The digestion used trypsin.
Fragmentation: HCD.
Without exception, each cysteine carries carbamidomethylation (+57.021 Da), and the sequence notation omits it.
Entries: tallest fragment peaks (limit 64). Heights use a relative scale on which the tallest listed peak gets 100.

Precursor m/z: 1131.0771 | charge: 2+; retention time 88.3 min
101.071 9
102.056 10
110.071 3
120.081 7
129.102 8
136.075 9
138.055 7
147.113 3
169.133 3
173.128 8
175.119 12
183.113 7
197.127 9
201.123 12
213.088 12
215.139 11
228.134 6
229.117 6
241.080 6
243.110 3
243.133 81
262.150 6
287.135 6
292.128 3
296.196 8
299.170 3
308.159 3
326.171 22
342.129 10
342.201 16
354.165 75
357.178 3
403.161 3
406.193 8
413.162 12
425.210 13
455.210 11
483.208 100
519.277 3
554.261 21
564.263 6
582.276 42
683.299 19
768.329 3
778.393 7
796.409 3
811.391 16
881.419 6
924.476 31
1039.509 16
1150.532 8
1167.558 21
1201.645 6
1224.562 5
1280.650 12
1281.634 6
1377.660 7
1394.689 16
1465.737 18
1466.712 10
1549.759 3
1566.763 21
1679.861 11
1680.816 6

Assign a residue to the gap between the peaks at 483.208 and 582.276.
The residue matching the gap of 99.068 is valine (V), residue mass 99.068.

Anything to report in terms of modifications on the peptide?
Yes, specifically cyclisation to pyroglutamate on the N-terminus.

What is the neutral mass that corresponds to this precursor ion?
In daltons, 2260.140, from (m/z − 1.00728) × 2.

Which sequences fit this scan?
1. (pyro)-QELEVLTANIQDLKEEYSR	90%

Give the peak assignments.
483.208: b4, 243.133: internal EL, 354.165: b3, 582.276: b5, 924.476: y7, 326.171: a3, 1566.763: y13, 1167.558: y9, 554.261: y4, 683.299: y5, 1465.737: y12, 1394.689: y11, 1039.509: y8, 342.201: internal LEV, 811.391: y6, 425.210: y3, 175.119: y1, 201.123: internal EV-CO, 1280.650: y10, 213.088: a2, 455.210: a4, 215.139: internal LT, 1679.861: y14, 102.056: immonium E, 136.075: immonium Y, 101.071: immonium Q, 197.127: internal LT-H2O, 1150.532: y9-NH3, 1377.660: y11-NH3, 778.393: b7-H2O, 564.263: b5-H2O, 229.117: internal EV, 241.080: b2, 262.150: y2, 287.135: internal TAN, 228.134: internal NI, 299.170: internal ANI, 357.178: internal IQD, 1549.759: y13-NH3, 796.409: b7